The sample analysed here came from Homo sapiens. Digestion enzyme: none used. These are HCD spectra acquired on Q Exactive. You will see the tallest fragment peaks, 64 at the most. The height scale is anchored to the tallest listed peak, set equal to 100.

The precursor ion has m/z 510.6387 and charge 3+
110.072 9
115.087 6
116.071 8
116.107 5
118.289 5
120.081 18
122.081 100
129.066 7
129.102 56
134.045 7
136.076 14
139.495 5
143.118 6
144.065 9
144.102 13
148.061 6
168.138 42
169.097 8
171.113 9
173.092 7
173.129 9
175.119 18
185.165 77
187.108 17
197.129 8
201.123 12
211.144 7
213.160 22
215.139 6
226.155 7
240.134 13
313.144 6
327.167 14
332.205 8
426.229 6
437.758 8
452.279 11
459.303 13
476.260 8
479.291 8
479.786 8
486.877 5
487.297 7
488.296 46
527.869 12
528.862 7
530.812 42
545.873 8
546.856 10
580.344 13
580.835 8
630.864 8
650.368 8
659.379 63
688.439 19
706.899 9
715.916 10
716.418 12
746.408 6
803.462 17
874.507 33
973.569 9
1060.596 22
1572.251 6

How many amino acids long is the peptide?
15 residues in total.

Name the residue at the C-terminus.
R, arginine.

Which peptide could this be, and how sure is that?
1. VLGTVSVADTKGVKR [confident, 99%]

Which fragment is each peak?
- y1, 175.119
- y4, 459.303
- y6, 688.439
- y7, 803.462
- y8, 874.507
- y8^2, 437.758
- y9, 973.569
- y9^2, 487.297
- y10, 1060.596
- y10^2, 530.812
- y11^2, 580.344
- y12^2, 630.864
- y13^2, 659.379
- y14^2, 715.916
- b2, 213.160
- y13-18^2, 650.368
- b5-18, 452.279
- a2, 185.165
- y14^2 isotope, 716.418